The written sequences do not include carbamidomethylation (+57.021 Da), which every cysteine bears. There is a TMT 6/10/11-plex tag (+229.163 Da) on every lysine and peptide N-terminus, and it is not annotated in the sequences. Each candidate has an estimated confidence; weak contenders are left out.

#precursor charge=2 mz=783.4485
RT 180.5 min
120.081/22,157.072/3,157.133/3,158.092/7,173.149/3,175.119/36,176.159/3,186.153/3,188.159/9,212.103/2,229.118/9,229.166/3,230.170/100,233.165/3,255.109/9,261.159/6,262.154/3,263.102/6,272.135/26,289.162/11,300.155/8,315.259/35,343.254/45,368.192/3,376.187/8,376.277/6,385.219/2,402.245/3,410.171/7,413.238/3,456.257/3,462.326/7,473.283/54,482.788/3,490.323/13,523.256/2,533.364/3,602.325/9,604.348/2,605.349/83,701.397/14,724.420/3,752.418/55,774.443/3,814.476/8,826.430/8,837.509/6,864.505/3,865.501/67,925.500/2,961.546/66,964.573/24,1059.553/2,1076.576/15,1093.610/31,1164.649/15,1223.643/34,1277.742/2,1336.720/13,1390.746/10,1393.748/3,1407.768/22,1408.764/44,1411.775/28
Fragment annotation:
* 175.119 = y1 +R
* 289.162 = y2 +N
* 402.245 = y3 +I
* 473.283 = y4 +A
* 602.325 = y5 +E
* 701.397 = y6 +V
* 814.476 = y7 +L
* 961.546 = y8 +F
* 1076.576 = y9 +D
* 1223.643 = y10 +F
* 343.254 = b1 +L
* 490.323 = b2 +F
* 605.349 = b3 +D
* 752.418 = b4 +F
* 865.501 = b5 +L
* 964.573 = b6 +V
* 1093.610 = b7 +E
* 1164.649 = b8 +A
* 1277.742 = b9 +I
* 158.092 = y1-NH3
* 272.135 = y2-NH3
* 385.219 = y3-NH3
* 456.257 = y4-NH3
* 1059.553 = y9-NH3
* 315.259 = a1
* 462.326 = a2
* 724.420 = a4
* 837.509 = a5
* 774.443 = parent-H2O²⁺
* 229.118 = internal-VE
* 233.165 = internal-FL-CO
* 261.159 = internal-FL
* 263.102 = internal-FD
* 300.155 = internal-VEA
* 376.187 = internal-DFL
* 410.171 = internal-FDF
* 413.238 = internal-LVEA
* 523.256 = internal-FDFL
* 120.081 = imm F
* 230.170 = intact tag
First choice: LFDFLVEAINR (very high, 99%)
Mods: only the fixed ones
Chemical formula: C71[13C]4H117N16[15N]O19
Intensity explained: 82%
Cleavages seen: 10 of 10
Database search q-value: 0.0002
Protein: Unconventional myosin-If (MYO1F, O00160)
Organism: Homo sapiens
Observed mass: 1564.882 Da
Residues whose order the peaks leave open: none

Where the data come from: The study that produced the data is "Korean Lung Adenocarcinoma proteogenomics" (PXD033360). The sample is from Homo sapiens. The sample: material: lung tissue; clinical group: never-smoker lung adenocarcinoma without EGFR or ALK alteration; extract: tryptic peptides, high-pH reversed-phase fraction, global proteome; fraction: 4. The proteins underwent trypsin digestion. Acquisition details: instrument Q Exactive, fragmentation HCD.